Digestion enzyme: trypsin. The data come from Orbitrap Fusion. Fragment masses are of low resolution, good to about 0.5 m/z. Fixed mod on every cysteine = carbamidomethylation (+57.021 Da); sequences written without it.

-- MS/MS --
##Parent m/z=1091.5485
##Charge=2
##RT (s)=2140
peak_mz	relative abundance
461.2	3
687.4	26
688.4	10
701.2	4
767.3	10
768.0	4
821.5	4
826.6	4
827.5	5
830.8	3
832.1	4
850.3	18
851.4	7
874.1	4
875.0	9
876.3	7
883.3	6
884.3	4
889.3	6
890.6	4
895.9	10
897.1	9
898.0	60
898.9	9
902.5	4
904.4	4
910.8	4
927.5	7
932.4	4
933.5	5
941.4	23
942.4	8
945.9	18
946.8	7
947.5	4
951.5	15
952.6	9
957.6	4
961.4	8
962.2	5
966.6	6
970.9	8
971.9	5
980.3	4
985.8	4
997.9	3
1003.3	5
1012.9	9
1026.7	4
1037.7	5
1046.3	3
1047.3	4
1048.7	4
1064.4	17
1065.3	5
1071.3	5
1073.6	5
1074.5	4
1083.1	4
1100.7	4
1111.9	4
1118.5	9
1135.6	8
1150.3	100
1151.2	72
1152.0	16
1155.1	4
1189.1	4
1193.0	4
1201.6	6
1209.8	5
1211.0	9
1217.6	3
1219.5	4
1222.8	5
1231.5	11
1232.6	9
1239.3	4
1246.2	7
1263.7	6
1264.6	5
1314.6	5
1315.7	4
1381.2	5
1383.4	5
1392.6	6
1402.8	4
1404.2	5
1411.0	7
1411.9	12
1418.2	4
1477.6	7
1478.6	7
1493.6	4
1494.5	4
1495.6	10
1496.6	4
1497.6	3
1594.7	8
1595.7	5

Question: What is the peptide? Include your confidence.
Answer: LPYDVTTEQALTYPEVQSK
Match confidence: 99%

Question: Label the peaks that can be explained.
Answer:
687.4: y(6)
850.3: y(7)
1064.4: y(9)
951.5: y(8)
1231.5: b(11)
895.9: y(16)-H2O++
1495.6: b(13)
688.4: y(6) isotope
1118.5: b(10)
1232.6: b(11) isotope
952.6: y(8) isotope
1135.6: y(10)
1594.7: y(14)
1478.6: b(13)-NH3
851.4: y(7) isotope
1477.6: b(13)-H2O
1392.6: y(12)
1065.3: y(9) isotope
1314.6: b(12)-H2O
1595.7: y(14) isotope
1496.6: b(13) isotope